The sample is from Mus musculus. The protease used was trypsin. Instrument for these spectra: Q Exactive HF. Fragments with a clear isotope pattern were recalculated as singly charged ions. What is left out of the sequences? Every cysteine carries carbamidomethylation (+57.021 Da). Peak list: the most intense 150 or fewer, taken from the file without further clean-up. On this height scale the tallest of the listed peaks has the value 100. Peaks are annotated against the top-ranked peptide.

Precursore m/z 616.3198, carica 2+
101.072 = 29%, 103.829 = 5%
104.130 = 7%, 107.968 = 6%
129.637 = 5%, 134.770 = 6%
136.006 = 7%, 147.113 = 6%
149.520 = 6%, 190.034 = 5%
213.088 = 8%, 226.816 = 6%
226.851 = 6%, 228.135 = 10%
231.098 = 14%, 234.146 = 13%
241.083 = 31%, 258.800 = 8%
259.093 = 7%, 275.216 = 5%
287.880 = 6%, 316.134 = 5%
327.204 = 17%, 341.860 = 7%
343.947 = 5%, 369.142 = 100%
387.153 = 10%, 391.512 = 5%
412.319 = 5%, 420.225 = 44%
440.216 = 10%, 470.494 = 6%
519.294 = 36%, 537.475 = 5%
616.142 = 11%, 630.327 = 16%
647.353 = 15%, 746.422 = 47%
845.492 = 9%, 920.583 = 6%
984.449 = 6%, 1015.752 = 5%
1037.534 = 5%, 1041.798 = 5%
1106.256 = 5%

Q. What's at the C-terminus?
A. K = lysine.

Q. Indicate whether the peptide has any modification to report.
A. No, there is none to report.

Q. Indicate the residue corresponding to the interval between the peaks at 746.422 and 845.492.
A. Gap 99.070: valine (V), residue mass 99.068.

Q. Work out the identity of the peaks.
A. 101.072: Imm-Q, 147.113: y(1)+, 228.135: int(QV), 231.098: a(2)+, 234.146: y(2)+, 241.083: b(2)-H2O+, 259.093: b(2)+, 327.204: int(QVV), 369.142: b(3)-H2O+, 387.153: b(3)+, 420.225: y(3)+, 519.294: y(4)+, 630.327: y(5)-NH3+, 647.353: y(5)+, 746.422: y(6)+, 845.492: y(7)+

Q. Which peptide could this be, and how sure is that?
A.
1) EEQVVQVWSK	firm, 99%

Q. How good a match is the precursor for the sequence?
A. The theoretical m/z is 616.3195, which gives an error of +0.5 ppm.